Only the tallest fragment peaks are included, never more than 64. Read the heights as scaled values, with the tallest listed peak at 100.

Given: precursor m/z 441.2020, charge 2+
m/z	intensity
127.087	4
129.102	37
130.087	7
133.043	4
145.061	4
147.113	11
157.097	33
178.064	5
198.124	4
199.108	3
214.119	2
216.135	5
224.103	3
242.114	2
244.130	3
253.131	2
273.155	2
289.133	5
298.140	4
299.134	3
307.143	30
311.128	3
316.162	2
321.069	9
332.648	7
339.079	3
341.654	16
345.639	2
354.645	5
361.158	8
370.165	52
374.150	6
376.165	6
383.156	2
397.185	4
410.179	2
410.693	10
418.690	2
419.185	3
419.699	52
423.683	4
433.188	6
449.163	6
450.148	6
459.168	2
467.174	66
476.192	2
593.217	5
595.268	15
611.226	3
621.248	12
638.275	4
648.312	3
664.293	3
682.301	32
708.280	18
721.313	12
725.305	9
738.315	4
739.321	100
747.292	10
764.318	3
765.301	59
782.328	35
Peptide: (carb)-VGSKC(cam)C(cam)K (very likely)
Mods: carbamylation on the N-terminus, carbamidomethylation on C5 and carbamidomethylation on C6
Theoretical neutral mass: 880.3895 Da
Precursor mass error: -0.1 ppm
Source protein: Albumin (ALB, P02768)
Location: 457-463
Organism: Homo sapiens
Residues whose order the peaks leave open: none
Fragment annotation:
127.087	4	n/a
129.102	37	y1-H2O
130.087	7	y1-NH3
133.043	4	C(cam) immonium
145.061	4	int(GS)
147.113	11	y1
157.097	33	n/a
178.064	5	n/a
198.124	4	int(SK-H2O)
199.108	3	n/a
214.119	2	n/a
216.135	5	int(SK)
224.103	3	n/a
242.114	2	n/a
244.130	3	n/a
253.131	2	n/a
273.155	2	int(GSK)
289.133	5	y2-H2O
298.140	4	y4 2+
299.134	3	n/a
307.143	30	y2
311.128	3	n/a
316.162	2	n/a
321.069	9	int(C(cam)C(cam))
332.648	7	y5-H2O 2+
339.079	3	n/a
341.654	16	y5 2+
345.639	2	n/a
354.645	5	n/a
361.158	8	y6-H2O 2+
370.165	52	y6 2+
374.150	6	n/a
376.165	6	int(SKC(cam))
383.156	2	n/a
397.185	4	n/a
410.179	2	n/a
410.693	10	n/a
418.690	2	n/a
419.185	3	n/a
419.699	52	n/a
423.683	4	n/a
433.188	6	int(GSKC(cam))
449.163	6	y3-H2O
450.148	6	y3-NH3
459.168	2	n/a
467.174	66	y3
476.192	2	n/a
593.217	5	n/a
595.268	15	y4
611.226	3	n/a
621.248	12	n/a
638.275	4	n/a
648.312	3	n/a
664.293	3	y5-H2O
682.301	32	y5
708.280	18	n/a
721.313	12	y6-H2O
725.305	9	n/a
738.315	4	n/a
739.321	100	y6
747.292	10	n/a
764.318	3	n/a
765.301	59	n/a
782.328	35	n/a

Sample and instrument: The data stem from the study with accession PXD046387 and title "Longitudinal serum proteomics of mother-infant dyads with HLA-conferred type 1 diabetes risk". The biological source of the sample is Homo sapiens. The sample: material: cord blood serum; clinical group: HLA-conferred type 1 diabetes risk; time: birth. The protease here was trypsin. Recorded with HCD fragmentation (instrument: Q Exactive HF).